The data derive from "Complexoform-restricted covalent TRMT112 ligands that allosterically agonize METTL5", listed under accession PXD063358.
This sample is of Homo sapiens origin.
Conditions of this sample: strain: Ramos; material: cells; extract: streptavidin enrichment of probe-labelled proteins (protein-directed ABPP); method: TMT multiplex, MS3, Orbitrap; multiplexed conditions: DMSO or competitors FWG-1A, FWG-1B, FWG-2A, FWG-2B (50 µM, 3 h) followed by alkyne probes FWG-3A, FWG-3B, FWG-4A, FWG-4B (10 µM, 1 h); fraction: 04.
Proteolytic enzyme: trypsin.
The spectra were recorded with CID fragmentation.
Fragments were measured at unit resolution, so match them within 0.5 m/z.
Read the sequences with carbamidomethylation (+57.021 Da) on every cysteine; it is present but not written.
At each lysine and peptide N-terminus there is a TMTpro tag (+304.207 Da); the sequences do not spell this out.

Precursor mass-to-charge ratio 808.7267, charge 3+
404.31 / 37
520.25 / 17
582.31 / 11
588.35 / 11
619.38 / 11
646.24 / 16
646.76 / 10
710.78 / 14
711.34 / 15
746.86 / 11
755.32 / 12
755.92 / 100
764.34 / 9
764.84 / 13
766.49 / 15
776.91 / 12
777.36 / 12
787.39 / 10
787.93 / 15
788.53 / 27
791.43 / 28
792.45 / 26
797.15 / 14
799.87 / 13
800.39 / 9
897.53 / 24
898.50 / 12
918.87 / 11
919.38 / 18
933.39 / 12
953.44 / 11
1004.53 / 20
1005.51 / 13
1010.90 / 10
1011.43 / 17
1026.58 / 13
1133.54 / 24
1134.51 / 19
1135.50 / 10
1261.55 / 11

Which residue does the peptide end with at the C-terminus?
Arginine [R].

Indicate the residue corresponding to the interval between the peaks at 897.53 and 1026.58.
Subtraction gives 129.05, which matches the residue mass of glutamate (E) (129.04).

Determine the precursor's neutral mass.
It comes to 2423.158 Da, via (m/z − 1.00728) × 3.

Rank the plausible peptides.
#1 VPSPPDEHQEAENAVSSGNR: very strong

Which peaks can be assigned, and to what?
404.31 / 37 b1
520.25 / 17 y5
582.31 / 11 b8²⁺
588.35 / 11 b3
619.38 / 11 y6
646.24 / 16 unknown
646.76 / 10 unknown
710.78 / 14 unknown
711.34 / 15 b10²⁺
746.86 / 11 b11²⁺
755.32 / 12 unknown
755.92 / 100 unknown
764.34 / 9 y14²⁺
764.84 / 13 unknown
766.49 / 15 unknown
776.91 / 12 unknown
777.36 / 12 unknown
787.39 / 10 y8-NH3
787.93 / 15 unknown
788.53 / 27 unknown
791.43 / 28 unknown
792.45 / 26 unknown
797.15 / 14 unknown
799.87 / 13 unknown
800.39 / 9 unknown
897.53 / 24 b6
898.50 / 12 b6 13C
918.87 / 11 y17²⁺
919.38 / 18 unknown
933.39 / 12 y9
953.44 / 11 y18-H2O²⁺ or b15²⁺
1004.53 / 20 y10
1005.51 / 13 y10 13C
1010.90 / 10 unknown
1011.43 / 17 y19²⁺
1026.58 / 13 b7
1133.54 / 24 y11
1134.51 / 19 y11 13C
1135.50 / 10 unknown
1261.55 / 11 y12

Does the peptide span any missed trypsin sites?
It has none.

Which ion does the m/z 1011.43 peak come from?
What appears at m/z 1011.43 is y19²⁺, namely the last 19 residues (PSPPDEHQEAENAVSSGNR), charge 2+.

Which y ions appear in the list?
y5, y6, y9, y10, y11, y12, y14, y17 and y19.

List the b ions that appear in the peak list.
b1, b3, b6, b7, b8, b10 and b11.